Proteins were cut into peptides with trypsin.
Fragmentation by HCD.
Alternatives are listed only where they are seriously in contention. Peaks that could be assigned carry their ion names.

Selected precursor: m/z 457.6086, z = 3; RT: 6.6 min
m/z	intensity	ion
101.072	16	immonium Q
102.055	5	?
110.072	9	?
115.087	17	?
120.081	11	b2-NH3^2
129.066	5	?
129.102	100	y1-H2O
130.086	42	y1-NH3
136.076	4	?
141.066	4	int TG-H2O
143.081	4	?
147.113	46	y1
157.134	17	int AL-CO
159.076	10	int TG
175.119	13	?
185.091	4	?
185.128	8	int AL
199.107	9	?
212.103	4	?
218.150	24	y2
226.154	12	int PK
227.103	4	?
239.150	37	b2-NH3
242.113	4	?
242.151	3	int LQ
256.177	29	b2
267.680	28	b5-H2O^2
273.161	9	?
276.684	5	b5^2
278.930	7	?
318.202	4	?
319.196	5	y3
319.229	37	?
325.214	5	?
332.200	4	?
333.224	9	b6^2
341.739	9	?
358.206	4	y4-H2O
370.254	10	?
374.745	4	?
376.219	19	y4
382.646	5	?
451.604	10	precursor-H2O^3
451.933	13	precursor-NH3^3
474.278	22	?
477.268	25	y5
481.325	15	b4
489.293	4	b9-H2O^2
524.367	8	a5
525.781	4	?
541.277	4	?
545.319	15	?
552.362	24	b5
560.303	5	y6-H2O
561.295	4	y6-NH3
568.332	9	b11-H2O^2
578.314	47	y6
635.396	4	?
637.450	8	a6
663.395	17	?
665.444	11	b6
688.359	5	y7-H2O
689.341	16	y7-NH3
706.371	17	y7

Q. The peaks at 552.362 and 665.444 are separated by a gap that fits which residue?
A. A residue mass of 113.084, that of leucine or isoleucine (L/I), matches the observed gap of 113.082.

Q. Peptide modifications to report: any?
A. The answer is no.

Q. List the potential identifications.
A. VRPKALQTTGTAK 99%

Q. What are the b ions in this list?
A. b2, b4, b5 and b6.

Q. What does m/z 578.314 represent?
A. The ion at m/z 578.314 is y6, corresponding to the last 6 residues (TTGTAK), charge 1+.

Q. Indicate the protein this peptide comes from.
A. Nuclear pore complex protein Nup98-Nup96 (NUP98, P52948), residues 560 to 572.

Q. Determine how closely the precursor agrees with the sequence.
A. The error is -0.1 ppm relative to the theoretical m/z of 457.6087.